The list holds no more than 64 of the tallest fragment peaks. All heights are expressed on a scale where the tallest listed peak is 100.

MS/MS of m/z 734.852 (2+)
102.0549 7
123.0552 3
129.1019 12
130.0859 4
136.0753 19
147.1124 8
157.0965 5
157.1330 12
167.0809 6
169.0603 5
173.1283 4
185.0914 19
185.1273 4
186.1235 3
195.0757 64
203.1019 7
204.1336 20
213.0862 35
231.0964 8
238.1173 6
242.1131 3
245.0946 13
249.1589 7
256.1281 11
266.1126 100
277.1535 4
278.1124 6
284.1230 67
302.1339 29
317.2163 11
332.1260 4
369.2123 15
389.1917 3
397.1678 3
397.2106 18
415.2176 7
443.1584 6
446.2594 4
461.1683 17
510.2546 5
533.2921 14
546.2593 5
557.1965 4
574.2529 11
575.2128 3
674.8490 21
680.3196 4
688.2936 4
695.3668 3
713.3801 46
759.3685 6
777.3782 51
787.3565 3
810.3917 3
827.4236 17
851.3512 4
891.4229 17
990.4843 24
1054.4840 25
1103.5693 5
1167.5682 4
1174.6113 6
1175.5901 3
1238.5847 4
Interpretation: (ac)-STAIYNPM(ox)SEIGK (prob. 0.80)
Measured neutral mass: 1467.689 Da
Peak assignments: a1 at 102.0549; y1-H2O at 129.1019; y1-NH3 at 130.0859; Imm-Y at 136.0753; y1 at 147.1124; int(AI-CO) at 157.1330; int(AI) at 185.1273; y2-H2O at 186.1235; a2 at 203.1019; y2 at 204.1336; b2-H2O at 213.0862; b2 at 231.0964; int(PM(ox)) at 245.0946; int(IY-CO) at 249.1589; int(IY) at 277.1535; int(YN) at 278.1124; b3-H2O at 284.1230; b3 at 302.1339; y3 at 317.2163; int(PM(ox)S) at 332.1260; y7^2 at 389.1917; b4-H2O at 397.2106; b4 at 415.2176; y4 at 446.2594; int(PM(ox)SE) at 461.1683; y5 at 533.2921; int(PM(ox)SEI) at 574.2529; y6 at 680.3196; y7-CH4SO at 713.3801; y7-H2O at 759.3685; y7 at 777.3782; y8-CH4SO at 827.4236; y8 at 891.4229; y9-CH4SO at 990.4843; y9 at 1054.4840; y10-CH4SO at 1103.5693; y10 at 1167.5682; y11-CH4SO at 1174.6113

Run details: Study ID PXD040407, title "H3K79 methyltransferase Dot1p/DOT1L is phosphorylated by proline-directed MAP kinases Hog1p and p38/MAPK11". The sample derives from Saccharomyces cerevisiae. Experimental condition: material: purified Dot1p protein (gel band). Digestion: trypsin. Which instrument? Q Exactive HF.